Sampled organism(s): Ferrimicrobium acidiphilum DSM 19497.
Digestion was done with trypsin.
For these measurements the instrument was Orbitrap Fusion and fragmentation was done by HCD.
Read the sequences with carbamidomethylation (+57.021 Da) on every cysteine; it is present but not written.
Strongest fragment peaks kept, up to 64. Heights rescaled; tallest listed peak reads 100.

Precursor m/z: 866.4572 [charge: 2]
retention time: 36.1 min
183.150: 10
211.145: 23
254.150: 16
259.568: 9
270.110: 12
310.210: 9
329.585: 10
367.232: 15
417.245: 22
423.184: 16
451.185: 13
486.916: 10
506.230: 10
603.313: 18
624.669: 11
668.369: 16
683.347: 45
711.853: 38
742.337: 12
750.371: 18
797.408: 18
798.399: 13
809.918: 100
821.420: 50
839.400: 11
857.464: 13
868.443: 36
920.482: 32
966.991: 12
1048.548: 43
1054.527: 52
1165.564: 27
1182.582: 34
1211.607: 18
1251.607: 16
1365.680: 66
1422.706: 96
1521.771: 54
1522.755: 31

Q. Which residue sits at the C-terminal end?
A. It is arginine (R).

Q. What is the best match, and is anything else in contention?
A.
* IPVGPGYQVAFADEIR - near certain, 99%

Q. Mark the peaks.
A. 809.918 (y(15)²⁺) | 1422.706 (y(13)) | 1365.680 (y(12)) | 1521.771 (y(14)) | 821.420 (y(7)) | 683.347 (y(12)²⁺) | 1048.548 (y(9)) | 711.853 (y(13)²⁺) | 920.482 (y(8)) | 211.145 (b(2)) | 417.245 (y(3)) | 1211.607 (y(10)) | 603.313 (y(5)) | 750.371 (y(6)) | 254.150 (internal PVG) | 1251.607 (y(11)-NH3) | 367.232 (b(4)) | 857.464 (p-H2O²⁺) | 183.150 (a(2)) | 310.210 (b(3))

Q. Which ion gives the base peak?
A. The ion y(15)²⁺ accounts for m/z 809.918: the last 15 residues (PVGPGYQVAFADEIR), charge 2+.